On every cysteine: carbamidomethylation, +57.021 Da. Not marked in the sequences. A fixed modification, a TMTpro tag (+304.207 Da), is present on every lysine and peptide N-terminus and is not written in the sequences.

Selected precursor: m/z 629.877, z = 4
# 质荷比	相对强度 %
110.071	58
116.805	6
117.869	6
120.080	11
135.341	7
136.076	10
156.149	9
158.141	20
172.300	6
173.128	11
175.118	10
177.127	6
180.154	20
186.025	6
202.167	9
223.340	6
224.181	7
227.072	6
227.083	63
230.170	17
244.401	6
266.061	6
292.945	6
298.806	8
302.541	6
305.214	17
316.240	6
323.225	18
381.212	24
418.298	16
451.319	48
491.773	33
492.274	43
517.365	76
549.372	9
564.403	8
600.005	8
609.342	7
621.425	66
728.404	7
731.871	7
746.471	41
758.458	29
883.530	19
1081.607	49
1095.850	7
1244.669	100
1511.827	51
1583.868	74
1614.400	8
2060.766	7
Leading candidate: NLNQAHVYPLGALTVGLK (confidence 90%)
Cleavages seen: 7 of 17; Residues whose order the peaks leave open: N1-H6, P9-G11, A12-V15
Peak assignments: 110.07 H immonium; 136.08 Y immonium; 305.21 whole tag; 451.32 y1; 491.77 b6²⁺; 564.40 y2; 621.43 y3; 1081.61 b7; 1244.67 b8; 1511.83 b11

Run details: The protease used was trypsin. Note that the instrument was Orbitrap Exploris 480. The software merged each recognised isotope cluster into one peak at charge 1.